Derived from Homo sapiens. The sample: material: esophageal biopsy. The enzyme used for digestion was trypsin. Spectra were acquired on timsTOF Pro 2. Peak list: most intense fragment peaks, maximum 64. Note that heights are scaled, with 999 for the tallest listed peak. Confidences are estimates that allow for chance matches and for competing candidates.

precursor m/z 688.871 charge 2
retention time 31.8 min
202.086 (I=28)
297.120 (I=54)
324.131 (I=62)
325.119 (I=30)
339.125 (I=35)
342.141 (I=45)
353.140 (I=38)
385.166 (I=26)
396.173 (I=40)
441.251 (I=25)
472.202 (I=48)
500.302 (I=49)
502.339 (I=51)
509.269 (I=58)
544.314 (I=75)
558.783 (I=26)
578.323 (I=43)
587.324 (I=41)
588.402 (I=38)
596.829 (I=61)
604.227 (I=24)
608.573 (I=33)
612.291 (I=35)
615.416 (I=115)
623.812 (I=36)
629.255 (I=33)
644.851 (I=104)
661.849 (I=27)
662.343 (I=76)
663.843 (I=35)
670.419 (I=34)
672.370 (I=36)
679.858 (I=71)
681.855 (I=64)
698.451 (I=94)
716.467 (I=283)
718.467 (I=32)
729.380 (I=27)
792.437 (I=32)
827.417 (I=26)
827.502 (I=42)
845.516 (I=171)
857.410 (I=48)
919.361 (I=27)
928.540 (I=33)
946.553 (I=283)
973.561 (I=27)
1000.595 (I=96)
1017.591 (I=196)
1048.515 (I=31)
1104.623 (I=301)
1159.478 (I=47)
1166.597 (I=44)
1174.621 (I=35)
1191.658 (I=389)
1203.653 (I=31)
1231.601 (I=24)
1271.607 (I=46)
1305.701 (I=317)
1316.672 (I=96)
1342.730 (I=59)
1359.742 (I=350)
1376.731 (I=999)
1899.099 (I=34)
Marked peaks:
* 502.34 = y_4
* 615.42 = y_5
* 716.47 = y_6
* 845.52 = y_7
* 946.55 = y_8
* 1017.59 = y_9
* 1104.62 = y_10
* 1191.66 = y_11
* 1305.70 = y_12
* 698.45 = y_6-H2O
* 827.50 = y_7-H2O
* 928.54 = y_8-H2O
* 500.30 = y_9-H2O^2
* 544.31 = y_10-NH3^2
* 1174.62 = y_11-NH3
* 587.32 = y_11-H2O^2
* 644.85 = y_12-NH3^2
* 342.14 = b_4-H2O
* 857.41 = b_9-H2O
* 679.86 = p-H2O^2
* 1376.73 = p
Match: ANSSATETINKLK
Conf.: near certain, 99%
Other possibilities: n/a
Modified residues: none
Molecular formula: C57H101N17O22
Calculated monoisotopic mass: 1375.7307 Da
Explained intensity: 64%
Bonds covered: 9 of 12
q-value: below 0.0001
Taxon: Homo sapiens
Precursor neutral mass: 1375.727 Da